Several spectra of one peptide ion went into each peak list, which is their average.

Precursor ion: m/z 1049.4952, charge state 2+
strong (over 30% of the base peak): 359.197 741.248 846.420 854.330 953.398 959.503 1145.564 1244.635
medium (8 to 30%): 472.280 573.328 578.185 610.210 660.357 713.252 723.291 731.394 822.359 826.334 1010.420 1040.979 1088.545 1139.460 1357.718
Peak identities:
1145.564: y11
359.197: y3
953.398: b8
854.330: b7
846.420: y8
741.248: b6
1244.635: y12
959.503: y9
660.357: y6
578.185: b5
731.394: y7
1088.545: y10
573.328: y5
472.280: y4
713.252: a6
826.334: a7
1010.420: b9
1139.460: b10
1357.718: y13
Proposed peptides:
1. AMMDEYLVGEIDASTIPSR [near certain]
Explained intensity: 91% | Cleavages seen: 12 of 18 | Residues whose order the peaks leave open: A1-E5, P17-R19

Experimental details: The origin of the sample is Zea mays. Fragmentation technique: CID.